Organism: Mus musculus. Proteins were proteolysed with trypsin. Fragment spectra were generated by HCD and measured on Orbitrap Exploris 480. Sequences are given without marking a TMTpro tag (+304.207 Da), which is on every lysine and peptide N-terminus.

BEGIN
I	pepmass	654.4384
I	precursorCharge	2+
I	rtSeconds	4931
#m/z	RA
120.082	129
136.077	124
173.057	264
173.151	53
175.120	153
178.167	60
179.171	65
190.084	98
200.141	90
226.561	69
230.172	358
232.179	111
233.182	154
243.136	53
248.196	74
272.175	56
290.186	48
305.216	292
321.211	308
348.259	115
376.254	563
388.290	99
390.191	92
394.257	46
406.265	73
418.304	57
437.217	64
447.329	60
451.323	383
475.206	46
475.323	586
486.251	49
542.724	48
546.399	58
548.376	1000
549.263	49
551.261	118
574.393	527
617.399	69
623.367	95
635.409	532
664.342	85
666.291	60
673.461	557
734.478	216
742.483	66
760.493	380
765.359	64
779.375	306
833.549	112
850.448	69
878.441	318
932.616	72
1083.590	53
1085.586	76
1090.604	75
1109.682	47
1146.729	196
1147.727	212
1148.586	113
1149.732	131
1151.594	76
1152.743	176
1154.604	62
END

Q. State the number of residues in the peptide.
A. The peptide is 7 residues long.

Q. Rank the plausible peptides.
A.
1. AVVVSPK [confident]

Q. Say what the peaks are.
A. 548.376: y2; 475.323: b2; 376.254: b1; 673.461: b4; 635.409: y3; 574.393: b3; 451.323: y1; 760.493: b5; 305.216: cleaved tag; 734.478: y4; 348.259: a1; 833.549: y5; 932.616: y6; 617.399: y3-H2O; 742.483: b5-H2O; 447.329: a2; 546.399: a3